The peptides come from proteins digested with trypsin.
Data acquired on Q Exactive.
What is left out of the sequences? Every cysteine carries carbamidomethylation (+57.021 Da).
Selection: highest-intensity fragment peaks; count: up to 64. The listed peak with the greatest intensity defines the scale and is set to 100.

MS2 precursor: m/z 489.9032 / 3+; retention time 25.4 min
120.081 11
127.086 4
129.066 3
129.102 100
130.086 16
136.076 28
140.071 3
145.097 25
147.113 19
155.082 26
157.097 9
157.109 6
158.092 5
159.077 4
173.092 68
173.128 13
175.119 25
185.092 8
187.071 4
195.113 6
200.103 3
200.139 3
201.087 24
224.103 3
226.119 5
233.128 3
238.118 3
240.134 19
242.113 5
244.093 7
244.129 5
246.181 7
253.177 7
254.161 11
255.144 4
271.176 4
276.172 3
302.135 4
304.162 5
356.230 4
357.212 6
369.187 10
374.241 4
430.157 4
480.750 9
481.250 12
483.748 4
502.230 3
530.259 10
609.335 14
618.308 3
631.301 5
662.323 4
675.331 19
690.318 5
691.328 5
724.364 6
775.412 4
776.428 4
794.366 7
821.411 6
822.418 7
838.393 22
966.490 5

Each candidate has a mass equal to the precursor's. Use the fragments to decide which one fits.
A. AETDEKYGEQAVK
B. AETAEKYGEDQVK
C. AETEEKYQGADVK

B. Totals of matched b and y ions: 4 for A, 10 for B and 4 for C.

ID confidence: 99%
Fragment annotation:
129.102 y1-H2O
173.092 a2
136.076 immonium Y
201.087 b2
838.393 y7
675.331 y6
147.113 y1
130.086 y1-NH3
246.181 y2
357.212 y3-NH3
966.490 y8
690.318 y12-NH3++
430.157 internal GEDQ
483.748 y8++
302.135 b3
356.230 y3-H2O
374.241 y3
618.308 y5
Probably mixed in: RPDGTYIR, charge 2, m/z 489.26; its peaks: y1 175.119, b2 254.161, b3 369.187, y5 609.335, y6 724.364, y7 821.411